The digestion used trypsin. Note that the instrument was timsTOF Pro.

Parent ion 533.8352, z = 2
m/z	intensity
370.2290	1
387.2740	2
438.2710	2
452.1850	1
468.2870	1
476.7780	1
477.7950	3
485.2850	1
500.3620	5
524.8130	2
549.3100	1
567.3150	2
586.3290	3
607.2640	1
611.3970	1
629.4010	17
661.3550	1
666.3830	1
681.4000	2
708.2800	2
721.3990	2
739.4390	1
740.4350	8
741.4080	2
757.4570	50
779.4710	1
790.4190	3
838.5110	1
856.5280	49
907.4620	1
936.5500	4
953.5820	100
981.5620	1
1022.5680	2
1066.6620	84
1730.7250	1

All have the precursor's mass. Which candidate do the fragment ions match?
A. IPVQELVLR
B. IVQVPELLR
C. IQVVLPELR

Candidate A: IPVQELVLR.

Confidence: 99%
Peak labels: y6-H2O^2 at 370.2290, y3 at 387.2740, b4 at 438.2710, y8-H2O^2 at 468.2870, y4 at 500.3620, b5-H2O at 549.3100, b5 at 567.3150, y5-H2O at 611.3970, y5 at 629.4010, PVQELV internal at 666.3830, y6-H2O at 739.4390, y6-NH3 at 740.4350, y6 at 757.4570, b7 at 779.4710, y7-H2O at 838.5110, y7 at 856.5280, y8-NH3 at 936.5500, y8 at 953.5820, precursor at 1066.6620